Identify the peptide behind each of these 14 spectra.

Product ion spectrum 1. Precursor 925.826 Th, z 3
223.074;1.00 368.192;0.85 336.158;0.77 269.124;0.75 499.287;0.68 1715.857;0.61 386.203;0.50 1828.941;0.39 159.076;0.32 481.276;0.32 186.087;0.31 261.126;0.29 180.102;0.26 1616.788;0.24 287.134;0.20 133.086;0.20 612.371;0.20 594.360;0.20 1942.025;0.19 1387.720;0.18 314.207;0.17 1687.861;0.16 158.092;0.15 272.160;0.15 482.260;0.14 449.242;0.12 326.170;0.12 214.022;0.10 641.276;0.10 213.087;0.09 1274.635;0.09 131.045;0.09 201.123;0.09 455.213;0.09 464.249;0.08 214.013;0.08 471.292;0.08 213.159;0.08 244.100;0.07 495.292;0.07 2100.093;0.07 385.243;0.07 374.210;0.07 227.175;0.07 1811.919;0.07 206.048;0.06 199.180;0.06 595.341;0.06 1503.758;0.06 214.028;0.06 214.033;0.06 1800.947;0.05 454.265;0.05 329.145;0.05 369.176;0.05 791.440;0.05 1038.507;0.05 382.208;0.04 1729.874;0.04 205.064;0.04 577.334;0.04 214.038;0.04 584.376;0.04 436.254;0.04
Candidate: NATVIIPDIEADNGIIHVIDNVILM(ox)G
P(correct): 0.90
Source protein: Uncharacterized protein sll1735 (sll1735, P73392) | Residues: 108-133 | Measured neutral mass: 2774.456 Da | Order not shown by the fragments: N1-A2, P7-V22, M25-G26
Peaks accounted for:
- 158.092: a2
- 159.076: y2-CH4SO
- 186.087: b2
- 199.180: internal II-CO
- 201.123: internal TV
- 205.064: y2-H2O
- 213.087: internal PD
- 213.159: internal VI
- 223.074: y2
- 227.175: internal II
- 261.126: internal LM(ox)
- 269.124: b3-H2O
- 272.160: y3-CH4SO
- 287.134: b3
- 314.207: internal TVI
- 326.170: internal IPD
- 329.145: internal DNV
- 336.158: y3
- 368.192: b4-H2O
- 369.176: b4-NH3
- 374.210: internal ILM(ox)
- 385.243: y4-CH4SO
- 386.203: b4
- 449.242: y4
- 455.213: internal PDIE
- 471.292: a5
- 481.276: b5-H2O
- 482.260: b5-NH3
- 499.287: b5
- 584.376: a6
- 594.360: b6-H2O
- 595.341: b6-NH3
- 612.371: b6
- 641.276: internal PDIEAD
- 2100.093: y20-CH4SO

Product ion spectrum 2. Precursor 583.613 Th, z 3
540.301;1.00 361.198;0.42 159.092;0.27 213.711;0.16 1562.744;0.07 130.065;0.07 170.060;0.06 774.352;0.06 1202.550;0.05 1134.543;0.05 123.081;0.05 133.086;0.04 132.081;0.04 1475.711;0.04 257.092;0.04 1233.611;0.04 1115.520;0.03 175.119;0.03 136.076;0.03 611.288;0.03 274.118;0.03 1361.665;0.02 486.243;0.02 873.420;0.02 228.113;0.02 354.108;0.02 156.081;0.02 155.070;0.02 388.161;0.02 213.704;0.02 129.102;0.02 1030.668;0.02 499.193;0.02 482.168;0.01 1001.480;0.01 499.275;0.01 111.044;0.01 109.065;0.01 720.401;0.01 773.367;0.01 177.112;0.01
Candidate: WSNQVYGAPNRDWR
P(correct): 0.99
Source protein: Slr2018 protein (slr2018, P73238) | Residues: 754-767 | Measured neutral mass: 1747.817 Da | Order not shown by the fragments: G7-D12
Peaks accounted for:
- 136.076: imm Y
- 159.092: imm W
- 175.119: y1
- 274.118: b2
- 361.198: y2
- 388.161: b3
- 486.243: y8^2
- 499.193: b4-NH3
- 773.367: y13-NH3^2
- 1134.543: y9
- 1233.611: y10
- 1361.665: y11
- 1475.711: y12
- 1562.744: y13

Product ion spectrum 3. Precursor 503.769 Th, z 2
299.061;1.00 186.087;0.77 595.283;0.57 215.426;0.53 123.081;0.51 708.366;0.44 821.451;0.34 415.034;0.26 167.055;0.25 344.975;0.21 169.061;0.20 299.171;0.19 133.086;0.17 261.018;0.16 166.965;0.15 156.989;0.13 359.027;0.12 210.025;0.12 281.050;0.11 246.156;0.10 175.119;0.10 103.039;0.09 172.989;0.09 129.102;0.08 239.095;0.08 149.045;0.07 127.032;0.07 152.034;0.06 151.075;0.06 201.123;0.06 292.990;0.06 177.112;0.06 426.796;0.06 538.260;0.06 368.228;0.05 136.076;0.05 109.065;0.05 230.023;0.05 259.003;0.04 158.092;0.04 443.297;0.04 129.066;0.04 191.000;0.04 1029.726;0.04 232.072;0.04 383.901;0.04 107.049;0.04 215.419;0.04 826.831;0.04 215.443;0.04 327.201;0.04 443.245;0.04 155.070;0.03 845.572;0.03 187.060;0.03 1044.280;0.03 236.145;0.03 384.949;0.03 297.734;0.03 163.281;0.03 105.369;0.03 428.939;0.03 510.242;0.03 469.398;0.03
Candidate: GQILGYEAR
P(correct): 0.99
Source protein: Elongation factor G-like protein (sll0830, Q55421) | Residues: 605-613 | Measured neutral mass: 1005.523 Da | Order not shown by the fragments: G1-Q2, Y6-E7
Peaks accounted for:
- 136.076: imm Y
- 158.092: a2
- 169.061: b2-NH3
- 175.119: y1
- 186.087: b2
- 246.156: y2
- 299.171: b3
- 538.260: y4
- 595.283: y5
- 708.366: y6
- 821.451: y7

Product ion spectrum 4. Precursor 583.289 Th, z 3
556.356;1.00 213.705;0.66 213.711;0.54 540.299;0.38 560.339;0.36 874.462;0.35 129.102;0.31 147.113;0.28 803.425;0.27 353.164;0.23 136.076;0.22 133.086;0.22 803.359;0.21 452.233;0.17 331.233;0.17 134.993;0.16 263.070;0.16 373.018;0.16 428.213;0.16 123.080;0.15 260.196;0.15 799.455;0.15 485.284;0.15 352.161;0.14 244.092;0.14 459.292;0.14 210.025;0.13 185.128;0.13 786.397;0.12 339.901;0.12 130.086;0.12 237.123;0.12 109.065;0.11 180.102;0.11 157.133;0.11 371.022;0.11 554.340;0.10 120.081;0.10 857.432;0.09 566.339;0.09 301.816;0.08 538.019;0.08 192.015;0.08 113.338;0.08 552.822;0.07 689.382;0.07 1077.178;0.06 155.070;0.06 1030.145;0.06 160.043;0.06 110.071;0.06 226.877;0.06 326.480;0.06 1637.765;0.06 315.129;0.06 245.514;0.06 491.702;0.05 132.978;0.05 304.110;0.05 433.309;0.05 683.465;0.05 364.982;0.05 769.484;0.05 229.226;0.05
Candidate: LANEIM(ox)DAANETGAAIK
P(correct): 0.99
Source protein: Small ribosomal subunit protein uS7 (rpsG, P74229) | Residues: 120-136 | Measured neutral mass: 1746.845 Da | Order not shown by the fragments: L1-A2, N3-E4, I5-D7, G13-A14
Peaks accounted for:
- 129.102: y1-H2O
- 130.086: y1-NH3
- 147.113: y1
- 157.133: a2
- 185.128: b2
- 260.196: y2
- 315.129: internal ANE
- 331.233: y3
- 428.213: b4
- 459.292: y5
- 560.339: y6
- 689.382: y7
- 786.397: y8-NH3
- 803.359: b7
- 803.425: y8
- 857.432: y9-NH3
- 874.462: y9

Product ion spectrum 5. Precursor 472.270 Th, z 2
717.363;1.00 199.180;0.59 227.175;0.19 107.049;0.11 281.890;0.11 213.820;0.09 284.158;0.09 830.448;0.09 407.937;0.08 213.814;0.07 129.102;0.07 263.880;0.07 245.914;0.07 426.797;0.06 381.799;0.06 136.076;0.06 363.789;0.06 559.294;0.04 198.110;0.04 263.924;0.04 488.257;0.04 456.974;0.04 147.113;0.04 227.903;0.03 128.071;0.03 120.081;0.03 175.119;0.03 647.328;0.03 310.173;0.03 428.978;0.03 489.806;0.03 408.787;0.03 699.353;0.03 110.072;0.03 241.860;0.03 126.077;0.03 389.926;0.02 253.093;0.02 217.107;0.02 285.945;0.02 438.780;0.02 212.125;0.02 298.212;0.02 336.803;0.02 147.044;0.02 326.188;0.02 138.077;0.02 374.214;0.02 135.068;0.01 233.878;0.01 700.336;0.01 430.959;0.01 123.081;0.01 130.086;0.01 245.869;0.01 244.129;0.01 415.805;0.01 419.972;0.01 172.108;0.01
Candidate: IIASANAQR
P(correct): 0.99
Source protein: PilJ protein (pilJ, P73173) | Residues: 329-337 | Measured neutral mass: 942.525 Da | Order not shown by the fragments: A7-Q8
Peaks accounted for:
- 175.119: y1
- 199.180: a2
- 227.175: b2
- 298.212: b3
- 374.214: y3
- 488.257: y4
- 559.294: y5
- 699.353: y7-H2O
- 700.336: y7-NH3
- 717.363: y7
- 830.448: y8

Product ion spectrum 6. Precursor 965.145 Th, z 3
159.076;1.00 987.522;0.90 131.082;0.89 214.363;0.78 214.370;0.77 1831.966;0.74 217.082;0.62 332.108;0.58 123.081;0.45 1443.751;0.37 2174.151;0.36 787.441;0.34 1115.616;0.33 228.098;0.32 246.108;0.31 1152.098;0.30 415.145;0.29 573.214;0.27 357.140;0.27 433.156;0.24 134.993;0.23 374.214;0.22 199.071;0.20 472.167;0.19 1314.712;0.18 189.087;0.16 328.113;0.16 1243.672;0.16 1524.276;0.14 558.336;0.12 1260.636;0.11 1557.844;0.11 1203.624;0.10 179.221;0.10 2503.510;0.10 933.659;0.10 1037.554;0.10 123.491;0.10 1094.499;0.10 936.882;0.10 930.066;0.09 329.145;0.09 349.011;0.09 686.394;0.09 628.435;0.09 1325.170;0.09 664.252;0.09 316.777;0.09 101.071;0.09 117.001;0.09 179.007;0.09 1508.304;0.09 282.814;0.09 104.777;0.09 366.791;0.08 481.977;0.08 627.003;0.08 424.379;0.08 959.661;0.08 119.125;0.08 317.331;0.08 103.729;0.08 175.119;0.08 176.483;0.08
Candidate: SASEDTETLQFQLEAQKAETQALQAR
P(correct): 0.99
Source protein: Sll1665 protein (sll1665, P72805) | Residues: 45-70 | Measured neutral mass: 2892.413 Da | Order not shown by the fragments: S1-A2, E4-T6, T8-Q10, F11-L13, A18-E19, A22-L23, Q24-A25
Peaks accounted for:
- 101.071: imm Q
- 131.082: a2
- 159.076: b2
- 175.119: y1
- 189.087: internal SE-CO
- 199.071: internal SE-H2O
- 217.082: internal SE
- 228.098: b3-H2O
- 246.108: b3
- 329.145: internal EAQ
- 332.108: internal SED
- 357.140: b4-H2O
- 374.214: y3
- 433.156: internal SEDT
- 472.167: b5-H2O
- 558.336: y5
- 573.214: b6-H2O
- 686.394: y6
- 787.441: y7
- 987.522: y9
- 1115.616: y10
- 1152.098: y20^2
- 1243.672: y11
- 1314.712: y12
- 1443.751: y13
- 1831.966: y16
- 2174.151: y19

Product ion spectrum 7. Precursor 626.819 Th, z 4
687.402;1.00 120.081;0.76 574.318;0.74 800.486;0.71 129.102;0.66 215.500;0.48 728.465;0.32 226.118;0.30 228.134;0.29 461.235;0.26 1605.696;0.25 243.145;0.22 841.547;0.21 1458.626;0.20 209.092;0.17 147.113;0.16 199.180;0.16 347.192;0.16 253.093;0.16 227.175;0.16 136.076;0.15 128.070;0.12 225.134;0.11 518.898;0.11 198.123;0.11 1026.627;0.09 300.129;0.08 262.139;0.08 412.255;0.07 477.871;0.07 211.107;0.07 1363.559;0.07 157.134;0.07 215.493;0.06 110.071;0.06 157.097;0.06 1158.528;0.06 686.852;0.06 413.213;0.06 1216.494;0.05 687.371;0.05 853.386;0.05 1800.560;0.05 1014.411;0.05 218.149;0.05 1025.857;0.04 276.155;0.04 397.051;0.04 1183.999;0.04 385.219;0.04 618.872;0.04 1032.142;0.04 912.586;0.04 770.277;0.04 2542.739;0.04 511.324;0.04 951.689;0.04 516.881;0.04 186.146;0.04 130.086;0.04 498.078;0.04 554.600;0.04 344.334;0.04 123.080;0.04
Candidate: NKPTFTPHM(ox)DTGDFVIIINAEK
P(correct): 0.90
Source protein: Large ribosomal subunit protein uL13 (rplM, P73294) | Residues: 41-62 | Measured neutral mass: 2503.247 Da | Order not shown by the fragments: N1-K2, P3-D13
Peaks accounted for:
- 110.071: imm H
- 120.081: imm F
- 129.102: y1-H2O
- 130.086: y1-NH3
- 147.113: y1
- 199.180: internal II-CO
- 225.134: b2-H2O
- 226.118: b2-NH3
- 227.175: internal II
- 228.134: internal IN
- 243.145: b2
- 276.155: y2
- 347.192: y3
- 412.255: internal IINA
- 461.235: y4
- 574.318: y5
- 687.402: y6
- 800.486: y7
- 1458.626: b13
- 1605.696: b14

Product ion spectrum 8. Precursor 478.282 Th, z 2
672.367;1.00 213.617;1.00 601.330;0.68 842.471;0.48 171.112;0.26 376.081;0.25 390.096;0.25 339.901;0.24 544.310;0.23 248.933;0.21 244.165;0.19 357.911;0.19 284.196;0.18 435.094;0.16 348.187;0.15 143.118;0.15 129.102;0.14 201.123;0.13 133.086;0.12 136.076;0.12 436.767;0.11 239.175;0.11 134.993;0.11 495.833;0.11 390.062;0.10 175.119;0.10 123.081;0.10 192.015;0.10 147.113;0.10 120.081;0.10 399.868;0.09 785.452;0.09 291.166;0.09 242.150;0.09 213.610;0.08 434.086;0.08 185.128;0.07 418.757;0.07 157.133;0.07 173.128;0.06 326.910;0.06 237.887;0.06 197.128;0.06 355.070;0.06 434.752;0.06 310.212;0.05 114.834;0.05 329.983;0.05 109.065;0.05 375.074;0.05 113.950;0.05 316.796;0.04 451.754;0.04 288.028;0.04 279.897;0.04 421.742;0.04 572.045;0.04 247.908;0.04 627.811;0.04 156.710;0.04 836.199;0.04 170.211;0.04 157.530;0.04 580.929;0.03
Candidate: IGIAGPVGSGK
P(correct): 0.99
Source protein: Urease accessory protein UreG (ureG, P72955) | Residues: 8-18 | Measured neutral mass: 954.549 Da | Order not shown by the fragments: P6-V7, S9-G10
Peaks accounted for:
- 129.102: y1-H2O
- 143.118: a2
- 147.113: y1
- 171.112: b2
- 242.150: internal GIA
- 284.196: b3
- 291.166: y3
- 348.187: y4
- 421.742: y10^2
- 544.310: y6
- 601.330: y7
- 672.367: y8
- 785.452: y9
- 842.471: y10

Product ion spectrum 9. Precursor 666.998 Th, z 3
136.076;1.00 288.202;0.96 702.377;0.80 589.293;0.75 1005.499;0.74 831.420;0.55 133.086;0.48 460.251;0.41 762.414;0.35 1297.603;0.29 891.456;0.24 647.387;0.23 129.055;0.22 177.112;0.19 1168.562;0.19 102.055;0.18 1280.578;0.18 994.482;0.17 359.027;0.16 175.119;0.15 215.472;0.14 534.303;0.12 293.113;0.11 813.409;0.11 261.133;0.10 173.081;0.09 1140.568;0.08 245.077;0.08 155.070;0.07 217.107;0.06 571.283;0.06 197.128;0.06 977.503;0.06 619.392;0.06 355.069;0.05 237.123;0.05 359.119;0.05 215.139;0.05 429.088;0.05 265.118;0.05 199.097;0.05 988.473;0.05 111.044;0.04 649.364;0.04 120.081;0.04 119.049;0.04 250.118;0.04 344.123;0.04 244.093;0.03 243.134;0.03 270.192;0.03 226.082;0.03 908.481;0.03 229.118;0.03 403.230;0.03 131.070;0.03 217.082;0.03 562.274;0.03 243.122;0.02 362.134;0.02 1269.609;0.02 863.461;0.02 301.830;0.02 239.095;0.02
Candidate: LRTYIDENYEIEGDLR
P(correct): 0.99
Source protein: Small ribosomal subunit protein uS13 (rpsM, P73299) | Residues: 56-71 | Measured neutral mass: 1997.972 Da | Order not shown by the fragments: L1-R2, T3-Y4
Peaks accounted for:
- 102.055: imm E
- 136.076: imm Y
- 175.119: y1
- 215.139: internal EI-CO
- 217.082: internal DE-CO
- 226.082: internal EN-H2O
- 229.118: internal ID
- 237.123: internal TY-CO
- 243.134: internal EI
- 244.093: internal EN
- 245.077: internal DE
- 265.118: internal TY
- 270.192: b2
- 288.202: y2
- 293.113: internal YE
- 359.119: internal DEN
- 403.230: y3
- 460.251: y4
- 534.303: b4
- 571.283: y5-H2O
- 589.293: y5
- 619.392: a5
- 647.387: b5
- 702.377: y6
- 762.414: b6
- 813.409: y7-H2O
- 831.420: y7
- 863.461: a7
- 891.456: b7
- 977.503: a8
- 988.473: b8-NH3
- 994.482: y8
- 1005.499: b8
- 1140.568: a9
- 1168.562: b9
- 1269.609: a10
- 1280.578: b10-NH3
- 1297.603: b10

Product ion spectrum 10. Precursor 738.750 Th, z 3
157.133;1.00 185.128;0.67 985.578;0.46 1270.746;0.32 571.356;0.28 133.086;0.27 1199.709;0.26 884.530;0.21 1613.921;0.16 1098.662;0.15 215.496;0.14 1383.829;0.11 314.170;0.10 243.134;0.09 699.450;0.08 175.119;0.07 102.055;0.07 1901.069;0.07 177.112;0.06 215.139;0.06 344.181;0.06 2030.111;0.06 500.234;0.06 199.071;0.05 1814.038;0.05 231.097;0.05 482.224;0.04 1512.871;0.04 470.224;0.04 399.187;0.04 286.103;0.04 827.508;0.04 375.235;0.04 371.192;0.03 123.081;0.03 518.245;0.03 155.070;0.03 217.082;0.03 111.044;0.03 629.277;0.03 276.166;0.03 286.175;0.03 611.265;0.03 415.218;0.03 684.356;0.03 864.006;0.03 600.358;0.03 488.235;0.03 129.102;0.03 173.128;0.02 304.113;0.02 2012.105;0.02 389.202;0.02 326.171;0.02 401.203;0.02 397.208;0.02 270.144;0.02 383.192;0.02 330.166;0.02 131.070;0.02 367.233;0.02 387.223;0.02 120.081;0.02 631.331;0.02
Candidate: ALESSLTELATITGQKPVVTR
P(correct): 0.99
Source protein: Large ribosomal subunit protein uL5 (rplE, P73308) | Residues: 50-70 | Measured neutral mass: 2213.228 Da | Order not shown by the fragments: A1-L2, P17-V18
Peaks accounted for:
- 102.055: imm E
- 157.133: a2
- 175.119: y1
- 185.128: b2
- 199.071: internal ES-H2O
- 215.139: internal LT
- 217.082: internal ES
- 231.097: internal TE
- 243.134: internal LE
- 276.166: y2
- 286.103: internal ESS-H2O
- 286.175: a3
- 304.113: internal ESS
- 314.170: b3
- 326.171: internal LTE-H2O
- 330.166: internal LES
- 344.181: internal LTE
- 375.235: y3
- 383.192: b4-H2O
- 387.223: internal ATIT
- 389.202: internal SSLT
- 401.203: b4
- 415.218: internal TELA
- 470.224: b5-H2O
- 488.235: b5
- 571.356: y5
- 600.358: y11^2
- 684.356: b7-H2O
- 699.450: y6
- 827.508: y7
- 864.006: y16^2
- 884.530: y8
- 985.578: y9
- 1098.662: y10
- 1199.709: y11
- 1270.746: y12
- 1383.829: y13
- 1512.871: y14
- 1613.921: y15
- 1814.038: y17
- 1901.069: y18
- 2012.105: y19-H2O
- 2030.111: y19

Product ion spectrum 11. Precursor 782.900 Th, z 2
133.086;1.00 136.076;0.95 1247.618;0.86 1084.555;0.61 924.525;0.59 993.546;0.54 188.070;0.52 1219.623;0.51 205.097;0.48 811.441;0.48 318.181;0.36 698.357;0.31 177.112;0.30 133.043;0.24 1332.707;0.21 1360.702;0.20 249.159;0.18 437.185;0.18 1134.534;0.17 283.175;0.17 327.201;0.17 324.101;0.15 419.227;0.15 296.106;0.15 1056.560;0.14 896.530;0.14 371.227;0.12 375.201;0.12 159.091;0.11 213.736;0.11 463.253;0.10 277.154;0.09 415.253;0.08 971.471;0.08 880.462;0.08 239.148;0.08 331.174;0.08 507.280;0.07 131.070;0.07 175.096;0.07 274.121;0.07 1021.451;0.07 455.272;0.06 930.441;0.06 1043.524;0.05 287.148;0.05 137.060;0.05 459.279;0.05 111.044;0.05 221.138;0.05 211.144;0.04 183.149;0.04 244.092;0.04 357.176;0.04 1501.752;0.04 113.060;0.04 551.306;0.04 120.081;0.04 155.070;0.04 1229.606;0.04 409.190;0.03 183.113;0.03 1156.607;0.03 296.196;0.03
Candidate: RQGIGGEILC(cam)YIW
P(correct): 0.99
Source protein: Small ribosomal subunit protein uS8 (rpsH, P73307) | Residues: 121-133 | Measured neutral mass: 1563.785 Da | Order not shown by the fragments: R1-I4, G5-E7
Peaks accounted for:
- 133.043: imm C(cam)
- 136.076: imm Y
- 159.091: imm W
- 205.097: y1
- 244.092: internal GGE
- 249.159: internal YI-CO
- 274.121: internal LC(cam)
- 277.154: internal YI
- 296.106: internal C(cam)Y-CO
- 318.181: y2
- 324.101: internal C(cam)Y
- 357.176: internal IGGE
- 437.185: internal LC(cam)Y
- 455.272: b4
- 551.306: b6-H2O
- 698.357: b7
- 811.441: b8
- 896.530: a9
- 924.525: b9
- 1056.560: a10
- 1084.555: b10
- 1219.623: a11
- 1229.606: b11-H2O
- 1247.618: b11
- 1332.707: a12
- 1360.702: b12

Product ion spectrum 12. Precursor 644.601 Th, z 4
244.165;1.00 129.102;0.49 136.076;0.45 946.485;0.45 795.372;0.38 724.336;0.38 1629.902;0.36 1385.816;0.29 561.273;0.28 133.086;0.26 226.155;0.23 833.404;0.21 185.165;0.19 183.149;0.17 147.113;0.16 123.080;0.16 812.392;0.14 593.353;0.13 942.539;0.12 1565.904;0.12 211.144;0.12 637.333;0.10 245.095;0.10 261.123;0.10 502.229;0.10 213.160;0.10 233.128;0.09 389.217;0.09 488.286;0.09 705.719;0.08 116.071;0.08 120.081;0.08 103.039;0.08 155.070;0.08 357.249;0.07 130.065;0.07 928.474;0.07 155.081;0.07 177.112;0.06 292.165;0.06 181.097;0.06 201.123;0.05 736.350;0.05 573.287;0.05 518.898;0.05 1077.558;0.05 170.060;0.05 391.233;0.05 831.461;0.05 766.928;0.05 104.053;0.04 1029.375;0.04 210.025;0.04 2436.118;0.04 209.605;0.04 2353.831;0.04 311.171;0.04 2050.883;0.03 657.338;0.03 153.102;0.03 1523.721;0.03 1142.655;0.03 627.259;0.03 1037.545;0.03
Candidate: LPYKVTEDPM(ox)VTPLRELGYLPK
P(correct): 0.99
Source protein: NAD(P)H-quinone oxidoreductase subunit I (ndhI, P26525) | Residues: 146-167 | Measured neutral mass: 2574.375 Da | Order not shown by the fragments: L1-P2, Y3-K4, V5-E7, V11-T12, P13-L14, R15-Y19
Peaks accounted for:
- 104.053: imm M
- 129.102: y1-H2O
- 136.076: imm Y
- 147.113: y1
- 183.149: a2
- 201.123: internal VT
- 211.144: b2
- 226.155: y2-H2O
- 233.128: internal PY-CO
- 244.165: y2
- 245.095: internal PM(ox)
- 261.123: internal PY
- 292.165: internal YK
- 357.249: y3
- 389.217: internal PYK
- 391.233: internal YKV
- 488.286: y8^2
- 593.353: y10^2
- 766.928: y13^2
- 831.461: b7
- 928.474: b8-H2O
- 946.485: b8
- 1037.545: y18^2
- 1385.816: y12
- 1565.904: y14-CH4SO
- 1629.902: y14

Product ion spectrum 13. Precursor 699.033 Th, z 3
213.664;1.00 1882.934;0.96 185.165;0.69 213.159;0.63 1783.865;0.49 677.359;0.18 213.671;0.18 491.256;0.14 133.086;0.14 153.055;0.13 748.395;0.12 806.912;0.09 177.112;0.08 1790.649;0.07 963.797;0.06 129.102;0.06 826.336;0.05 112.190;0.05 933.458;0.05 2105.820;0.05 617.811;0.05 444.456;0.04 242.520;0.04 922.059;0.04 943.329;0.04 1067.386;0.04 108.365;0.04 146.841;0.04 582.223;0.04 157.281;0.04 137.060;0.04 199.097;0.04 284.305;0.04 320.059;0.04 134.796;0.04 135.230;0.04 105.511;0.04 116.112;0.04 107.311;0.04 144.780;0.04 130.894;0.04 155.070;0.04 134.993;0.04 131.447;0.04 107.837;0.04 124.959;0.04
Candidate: VLVGDNVERHDLASVTTNR
P(correct): 0.90
Source protein: CyanoP (psbP, P73952) | Residues: 138-156 | Measured neutral mass: 2094.077 Da | Order not shown by the fragments: V1-L2, G4-D11, S14-V15, T16-R19
Peaks accounted for:
- 185.165: a2
- 213.159: b2
- 491.256: y4
- 617.811: b11^2
- 677.359: y6
- 748.395: y7
- 933.458: y17-NH3^2
- 1783.865: y16
- 1882.934: y17

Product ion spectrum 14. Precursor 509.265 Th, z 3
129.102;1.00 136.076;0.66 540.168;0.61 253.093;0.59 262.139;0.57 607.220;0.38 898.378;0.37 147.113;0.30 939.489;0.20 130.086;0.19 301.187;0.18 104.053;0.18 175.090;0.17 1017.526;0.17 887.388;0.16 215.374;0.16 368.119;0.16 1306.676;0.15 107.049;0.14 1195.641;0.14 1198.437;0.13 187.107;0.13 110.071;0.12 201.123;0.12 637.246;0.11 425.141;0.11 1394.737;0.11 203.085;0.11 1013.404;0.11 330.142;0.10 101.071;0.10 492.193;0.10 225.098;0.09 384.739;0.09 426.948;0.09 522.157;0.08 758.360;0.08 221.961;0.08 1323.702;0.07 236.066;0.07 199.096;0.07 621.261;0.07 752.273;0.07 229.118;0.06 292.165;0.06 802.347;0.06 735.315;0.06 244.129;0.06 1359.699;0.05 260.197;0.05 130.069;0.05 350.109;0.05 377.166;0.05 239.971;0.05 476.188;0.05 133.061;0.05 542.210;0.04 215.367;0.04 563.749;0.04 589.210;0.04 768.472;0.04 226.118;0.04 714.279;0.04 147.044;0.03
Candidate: MAQGAKPGEGGQLPGK
P(correct): 0.90
Measured neutral mass: 1524.773 Da | Order not shown by the fragments: G4-K6, P7-L13, P14-G15
Peaks accounted for:
- 101.071: imm Q
- 104.053: imm M
- 129.102: y1-H2O
- 130.086: y1-NH3
- 147.113: y1
- 175.090: a2
- 187.107: y2-NH3
- 203.085: b2
- 301.187: y3
- 939.489: y10
- 1195.641: y13
- 1306.676: y14-NH3
- 1323.702: y14
- 1394.737: y15

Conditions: Biological source: Synechocystis sp. PCC 6803. The digesting enzyme was trypsin. The instrument in this experiment was Q Exactive HF. Where isotope peaks gave a fragment's charge, it was converted to its singly charged m/z.